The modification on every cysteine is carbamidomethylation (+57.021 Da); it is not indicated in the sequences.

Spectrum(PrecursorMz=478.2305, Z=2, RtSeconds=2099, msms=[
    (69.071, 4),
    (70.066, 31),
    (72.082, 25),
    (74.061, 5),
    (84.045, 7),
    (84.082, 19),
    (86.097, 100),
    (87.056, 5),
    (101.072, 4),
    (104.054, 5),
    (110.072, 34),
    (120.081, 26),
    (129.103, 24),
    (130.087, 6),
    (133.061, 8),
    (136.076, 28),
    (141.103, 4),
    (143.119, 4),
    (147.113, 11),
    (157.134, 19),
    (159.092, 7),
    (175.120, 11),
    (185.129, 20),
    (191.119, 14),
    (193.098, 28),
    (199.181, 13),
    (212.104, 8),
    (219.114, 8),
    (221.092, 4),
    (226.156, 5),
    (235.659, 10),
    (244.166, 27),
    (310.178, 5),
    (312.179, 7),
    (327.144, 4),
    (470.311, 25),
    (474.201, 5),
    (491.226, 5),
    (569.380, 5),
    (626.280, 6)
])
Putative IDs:
1. GYGTAFDPK [90%]
Chemical formula: C44H62N10O14
Monoisotopic mass: 954.4447 Da
Bonds covered: 3 of 8
Order taken from the database: G1-Y2, G3-D7
Matched peaks:
147.113: y(1)
244.166: y(2)
221.092: b(2)
129.103: y(1)-H2O
130.087: y(1)-NH3
226.156: y(2)-H2O
193.098: a(2)
70.066: immonium P
74.061: immonium T
84.082: immonium K-NH3
120.081: immonium F
136.076: immonium Y

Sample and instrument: Species listed for the study: Candidatus Kuenenia stuttgartensis and Candidatus Brocadia sapporoensis. Conditions of this sample: material: enrichment culture biomass. The proteins underwent trypsin digestion. MS instrument: Q Exactive | fragmentation: HCD.